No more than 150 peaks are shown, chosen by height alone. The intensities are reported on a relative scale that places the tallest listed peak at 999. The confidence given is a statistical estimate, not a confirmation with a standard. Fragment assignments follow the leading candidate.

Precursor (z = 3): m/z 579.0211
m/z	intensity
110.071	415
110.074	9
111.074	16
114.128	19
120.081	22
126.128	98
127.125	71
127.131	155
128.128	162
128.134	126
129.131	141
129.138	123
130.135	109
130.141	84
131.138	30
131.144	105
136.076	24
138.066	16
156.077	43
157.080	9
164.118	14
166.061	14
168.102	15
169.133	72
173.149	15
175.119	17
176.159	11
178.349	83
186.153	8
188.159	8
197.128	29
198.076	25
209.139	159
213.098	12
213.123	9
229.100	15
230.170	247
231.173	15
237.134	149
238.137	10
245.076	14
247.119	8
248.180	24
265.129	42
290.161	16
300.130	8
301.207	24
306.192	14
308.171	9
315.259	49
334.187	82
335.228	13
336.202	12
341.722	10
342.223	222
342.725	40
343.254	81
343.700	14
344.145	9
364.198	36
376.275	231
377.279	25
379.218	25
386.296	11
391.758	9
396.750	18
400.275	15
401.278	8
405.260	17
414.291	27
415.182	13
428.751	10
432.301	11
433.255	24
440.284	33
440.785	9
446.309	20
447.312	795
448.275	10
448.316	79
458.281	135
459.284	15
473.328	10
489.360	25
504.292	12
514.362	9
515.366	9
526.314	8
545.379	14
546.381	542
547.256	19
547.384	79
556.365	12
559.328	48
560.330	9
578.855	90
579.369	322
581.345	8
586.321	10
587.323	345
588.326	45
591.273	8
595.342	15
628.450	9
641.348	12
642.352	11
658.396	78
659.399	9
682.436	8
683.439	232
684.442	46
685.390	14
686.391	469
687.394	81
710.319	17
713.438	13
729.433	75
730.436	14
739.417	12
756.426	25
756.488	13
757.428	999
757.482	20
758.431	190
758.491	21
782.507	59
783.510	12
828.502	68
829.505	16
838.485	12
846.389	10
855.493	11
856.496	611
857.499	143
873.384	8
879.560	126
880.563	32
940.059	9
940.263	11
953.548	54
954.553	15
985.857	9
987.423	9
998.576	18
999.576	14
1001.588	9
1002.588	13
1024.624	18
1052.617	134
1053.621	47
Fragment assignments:
imm. H	110.071
imm. H isotope	111.074
reporter	126.128
reporter	127.125
reporter	127.131
reporter	128.128
reporter	128.134
reporter	129.131
reporter	129.138
reporter	130.135
reporter	130.141
reporter	131.138
reporter	131.144
int. VP-CO	169.133
int. VP	197.128
int. VH-CO	209.139
cleaved tag	230.170
cleaved tag isotope	231.173
int. VH	237.134
int. VH isotope	238.137
int. DE	245.076
int. HVA	308.171
a1	315.259
int. PVH	334.187
int. VHV	336.202
y4^2	342.223
y4^2 isotope	342.725
b1	343.254
int. DEV	344.145
y1	376.275
y1 isotope	377.279
y5^2	391.758
int. DEVA	415.182
int. VPVH	433.255
y6^2	440.284
y6^2 isotope	440.785
y2	447.312
y2 isotope	448.316
b2	458.281
b2 isotope	459.284
int. PVHVA	504.292
y3	546.381
y3 isotope	547.384
a3	559.328
a3 isotope	560.330
b3	587.323
b3 isotope	588.326
b9^2	595.342
a4	658.396
a4 isotope	659.399
y4	683.439
y4 isotope	684.442
b4	686.391
b4 isotope	687.394
a5	729.433
a5 isotope	730.436
b5-H2O	739.417
b5	757.428
b5 isotope	758.431
y5	782.507
y5 isotope	783.510
a6	828.502
a6 isotope	829.505
b6-H2O	838.485
b6	856.496
b6 isotope	857.499
y6	879.560
y6 isotope	880.563
b7	953.548
b7 isotope	954.553
a8	1024.624
b8	1052.617
b8 isotope	1053.621
Candidate peptides:
#1 (tmt)-IDEVAVPVHVAK(tmt) - 0.99
Modifications: a TMT 6/10/11-plex tag on the N-terminus and a TMT 6/10/11-plex tag on K12
Calculated mass: 1734.0446 Da
Backbone bonds with an ion: 11 of 11
Precursor neutral mass: 1734.041 Da

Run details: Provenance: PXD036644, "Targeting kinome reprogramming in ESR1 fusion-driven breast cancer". The study's record names Homo sapiens and Mus musculus. The sample: material: patient-derived xenograft tumor; clinical group: ER-positive breast cancer; fraction: 04. Enzyme: trypsin. Fragmentation: HCD; instrument: LTQ Orbitrap.